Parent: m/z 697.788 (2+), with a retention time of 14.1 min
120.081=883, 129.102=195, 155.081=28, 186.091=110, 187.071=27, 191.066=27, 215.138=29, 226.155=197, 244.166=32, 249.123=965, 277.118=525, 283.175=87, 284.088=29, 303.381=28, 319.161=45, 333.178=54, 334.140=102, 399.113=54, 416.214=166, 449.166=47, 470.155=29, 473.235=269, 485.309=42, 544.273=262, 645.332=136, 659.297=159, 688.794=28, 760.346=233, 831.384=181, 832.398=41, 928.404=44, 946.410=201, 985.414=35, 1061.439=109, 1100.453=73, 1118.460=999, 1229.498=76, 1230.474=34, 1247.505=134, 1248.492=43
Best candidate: FEGDDATDAGPKGD
Confidence: confident, 99%
Explained intensity: 87%
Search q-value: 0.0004
Measured neutral mass: 1393.561 Da
Cleavage: one end was not made by the enzyme
Ions assigned:
120.081 → imm(F)
155.081 → GP internal
187.071 → EG internal
191.066 → y2
226.155 → PK internal
249.123 → a2
277.118 → b2
283.175 → GPK internal
319.161 → y3
334.140 → b3
416.214 → y4
449.166 → b4
473.235 → y5
544.273 → y6
659.297 → y7
760.346 → y8
831.384 → y9
928.404 → y10-H2O
946.410 → y10
1061.439 → y11
1100.453 → y12-H2O
1118.460 → y12
1229.498 → y13-H2O
1230.474 → y13-NH3
1247.505 → y13

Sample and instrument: The enzyme used for digestion was trypsin. Fragmentation = HCD.